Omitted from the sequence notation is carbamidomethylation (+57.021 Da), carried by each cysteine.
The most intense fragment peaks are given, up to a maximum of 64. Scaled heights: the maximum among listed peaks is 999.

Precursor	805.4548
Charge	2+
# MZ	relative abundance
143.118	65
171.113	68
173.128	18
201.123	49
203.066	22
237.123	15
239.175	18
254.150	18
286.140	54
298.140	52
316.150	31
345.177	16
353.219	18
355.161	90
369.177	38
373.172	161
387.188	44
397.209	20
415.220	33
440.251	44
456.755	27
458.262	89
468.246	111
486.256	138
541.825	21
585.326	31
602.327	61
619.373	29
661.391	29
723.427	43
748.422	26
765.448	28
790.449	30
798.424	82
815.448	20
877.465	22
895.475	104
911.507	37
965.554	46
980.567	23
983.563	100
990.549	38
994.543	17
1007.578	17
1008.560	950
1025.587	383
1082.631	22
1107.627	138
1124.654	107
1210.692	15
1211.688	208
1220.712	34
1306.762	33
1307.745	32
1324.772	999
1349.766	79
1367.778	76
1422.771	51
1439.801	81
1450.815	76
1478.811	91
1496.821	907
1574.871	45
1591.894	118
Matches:
- AVDSLVPIGRGQREL [very strong]
PTMs: none
Elemental formula: C69H120N22O22
Calculated monoisotopic mass: 1608.8948 Da
Mass error: +0.2 ppm
Intensity explained: 67%
Protein match: ATP synthase subunit alpha, mitochondrial (atp-1, Q9XXK1)
Position in protein: 180-194
Species: Caenorhabditis elegans
Neutral mass: 1608.895 Da
Residues the ladder does not order: A1-V2, P7-I8, G9-R10, G11-R13
Interpreted peaks: 143.118 = a2, 171.113 = b2, 173.128 = int. SL-CO, 201.123 = int. SL, 203.066 = int. DS, 286.140 = b3, 298.140 = int. DSL-H2O, 316.150 = int. DSL, 345.177 = a4, 355.161 = b4-H2O, 373.172 = b4, 415.220 = int. VDSL, 458.262 = a5, 468.246 = b5-H2O, 486.256 = b5, 585.326 = b6, 602.327 = y5, 619.373 = y11²⁺, 798.424 = y7-NH3, 815.448 = y7, 911.507 = y8-NH3, 1007.578 = y9-H2O, 1008.560 = y9-NH3, 1025.587 = y9, 1107.627 = y10-NH3, 1124.654 = y10, 1220.712 = y11-NH3, 1306.762 = y12-H2O, 1307.745 = y12-NH3, 1324.772 = y12, 1349.766 = b13, 1422.771 = y13-NH3, 1439.801 = y13, 1450.815 = a14, 1478.811 = b14

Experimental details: Taxon: Caenorhabditis elegans. Recorded for this sample: strain: syp-4::ha(ie29); gfp::cosa-1(meIs8); genotype: HA-tagged SYP-4, GFP-tagged COSA-1; material: meiotic nuclei from germline; time: young adult (48 hours after L1); medium: peptone-enriched nematode growth medium with E. coli OP50; treatment: bait: anti-HA antibody (SYP-4::HA); extract: anti-HA immunoprecipitation, in-gel digestion. The digest was prepared with chymotrypsin.